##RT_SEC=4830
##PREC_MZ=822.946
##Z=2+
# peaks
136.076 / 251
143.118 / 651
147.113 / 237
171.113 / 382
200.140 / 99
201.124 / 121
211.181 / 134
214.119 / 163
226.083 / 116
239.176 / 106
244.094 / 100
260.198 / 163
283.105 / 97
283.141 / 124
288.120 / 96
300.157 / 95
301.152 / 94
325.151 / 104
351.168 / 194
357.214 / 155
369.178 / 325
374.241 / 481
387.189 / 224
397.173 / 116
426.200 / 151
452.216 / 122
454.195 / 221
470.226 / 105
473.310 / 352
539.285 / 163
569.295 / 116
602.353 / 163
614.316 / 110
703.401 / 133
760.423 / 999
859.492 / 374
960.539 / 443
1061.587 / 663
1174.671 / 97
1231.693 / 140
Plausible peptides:
  GLENGLTTVGTEVNIK | almost certain, 99%
Modified residues: none
Elemental formula: C70H121N19O26
Matched intensity: 74%
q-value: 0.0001
Organism: Fusobacterium nucleatum
Order not shown by the fragments: G1-L2
Peak annotations: [(143.118, "a2"), (147.113, "y1"), (171.113, "b2"), (201.124, "internal TV"), (214.119, "internal VN"), (226.083, "internal EN-H2O"), (244.094, "internal EN"), (260.198, "y2"), (288.120, "internal GTE"), (300.157, "b3"), (357.214, "y3-NH3"), (374.241, "y3"), (387.189, "internal VGTE"), (397.173, "b4-NH3"), (454.195, "b5-NH3"), (473.310, "y4"), (602.353, "y5"), (703.401, "y6"), (760.423, "y7"), (859.492, "y8"), (960.539, "y9"), (1061.587, "y10"), (1174.671, "y11"), (1231.693, "y12")]

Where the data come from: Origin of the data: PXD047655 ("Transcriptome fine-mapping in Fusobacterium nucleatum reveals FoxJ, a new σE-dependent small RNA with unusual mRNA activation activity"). Sample from Fusobacterium nucleatum subsp. nucleatum ATCC 23726. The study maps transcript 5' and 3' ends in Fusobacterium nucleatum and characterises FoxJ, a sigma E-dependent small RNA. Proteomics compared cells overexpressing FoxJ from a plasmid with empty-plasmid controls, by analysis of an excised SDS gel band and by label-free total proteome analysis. Sample details: strain: ATCC 23726; material: cells; genome: NZ_CP028109.1. Proteins were subjected to digestion with trypsin. The instrument in this experiment was Orbitrap Fusion; ions were fragmented by HCD.